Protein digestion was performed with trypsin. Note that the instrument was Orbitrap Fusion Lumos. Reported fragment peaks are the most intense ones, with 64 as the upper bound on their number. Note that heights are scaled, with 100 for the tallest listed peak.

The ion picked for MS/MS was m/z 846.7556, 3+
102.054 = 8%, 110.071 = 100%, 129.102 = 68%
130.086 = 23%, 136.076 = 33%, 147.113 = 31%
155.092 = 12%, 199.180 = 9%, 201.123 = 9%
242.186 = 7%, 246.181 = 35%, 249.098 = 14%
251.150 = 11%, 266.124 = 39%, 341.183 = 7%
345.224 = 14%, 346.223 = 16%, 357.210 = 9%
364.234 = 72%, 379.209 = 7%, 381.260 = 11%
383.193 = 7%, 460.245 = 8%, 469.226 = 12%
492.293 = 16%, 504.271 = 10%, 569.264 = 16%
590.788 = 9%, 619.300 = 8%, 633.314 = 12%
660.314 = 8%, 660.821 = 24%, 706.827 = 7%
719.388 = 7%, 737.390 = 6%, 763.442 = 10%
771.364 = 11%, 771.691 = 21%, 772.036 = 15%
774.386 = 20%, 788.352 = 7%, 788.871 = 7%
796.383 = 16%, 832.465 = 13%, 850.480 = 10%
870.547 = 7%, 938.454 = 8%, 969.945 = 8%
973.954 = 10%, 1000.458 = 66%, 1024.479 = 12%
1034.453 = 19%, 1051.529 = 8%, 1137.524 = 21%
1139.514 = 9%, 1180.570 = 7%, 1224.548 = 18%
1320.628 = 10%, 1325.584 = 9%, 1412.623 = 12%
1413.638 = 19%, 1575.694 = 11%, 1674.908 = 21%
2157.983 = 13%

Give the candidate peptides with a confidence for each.
LLHQTGLSLYSTSHGFYEEEVK (confidence 99%)

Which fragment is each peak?
102.05 (E immonium), 110.07 (H immonium), 129.10 (y1-H2O), 130.09 (y1-NH3), 136.08 (Y immonium), 147.11 (y1), 199.18 (a2), 201.12 (internal LS), 246.18 (y2), 251.15 (internal LH), 266.12 (internal HQ), 346.22 (b3-H2O), 357.21 (y3-H2O), 364.23 (b3), 379.21 (internal LHQ), 492.29 (b4), 504.27 (y4), 569.26 (y9++), 633.31 (y5), 706.83 (y12++), 763.44 (b7), 771.36 (y20+++), 788.35 (y13++), 796.38 (y6), 832.47 (b8-H2O), 850.48 (b8), 1000.46 (y8), 1137.52 (y9), 1224.55 (y10), 1325.58 (y11), 1412.62 (y12), 1413.64 (y12 M+1), 1575.69 (y13), 2157.98 (y19-NH3)